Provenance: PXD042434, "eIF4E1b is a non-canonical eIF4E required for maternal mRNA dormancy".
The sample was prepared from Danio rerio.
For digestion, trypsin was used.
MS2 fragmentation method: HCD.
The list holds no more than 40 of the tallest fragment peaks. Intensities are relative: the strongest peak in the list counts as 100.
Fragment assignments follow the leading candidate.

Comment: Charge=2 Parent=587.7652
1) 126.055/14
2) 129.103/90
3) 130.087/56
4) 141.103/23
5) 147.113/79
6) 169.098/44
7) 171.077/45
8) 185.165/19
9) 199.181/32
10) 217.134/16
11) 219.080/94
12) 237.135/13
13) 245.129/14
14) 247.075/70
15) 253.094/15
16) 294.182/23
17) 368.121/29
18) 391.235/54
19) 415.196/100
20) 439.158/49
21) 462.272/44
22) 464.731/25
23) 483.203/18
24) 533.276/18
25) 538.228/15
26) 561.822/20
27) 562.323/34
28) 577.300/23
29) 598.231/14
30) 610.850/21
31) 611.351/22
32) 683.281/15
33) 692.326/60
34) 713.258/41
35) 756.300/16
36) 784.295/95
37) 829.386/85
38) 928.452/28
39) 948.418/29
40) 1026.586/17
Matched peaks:
m/z 147.11: y1 +K
m/z 294.18: y2 +F
m/z 391.24: y3 +P
m/z 462.27: y4 +A
m/z 577.30: y5 +D
m/z 692.33: y6 +D
m/z 829.39: y7 +H
m/z 415.20: y7²⁺
m/z 928.45: y8 +V
m/z 464.73: y8²⁺
m/z 247.08: b2 +DM
m/z 483.20: b4 +VH
m/z 598.23: b5 +D
m/z 713.26: b6 +D
m/z 784.30: b7 +A
m/z 129.10: y1-H2O
m/z 130.09: y1-NH3
m/z 219.08: a2
m/z 756.30: a7
m/z 141.10: int(AP-CO)
m/z 169.10: int(AP)
m/z 217.13: int(PF-CO)
m/z 237.14: int(VH)
m/z 245.13: int(PF)
m/z 253.09: int(HD)
m/z 368.12: int(HDD)
m/z 439.16: int(HDDA)
Top candidate: DMVHDDAPFK
Certainty: very high
PTMs: none | Theoretical neutral mass: 1173.5125 Da | Intensity explained: 80% | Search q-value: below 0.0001 | Order not shown by the fragments: D1-M2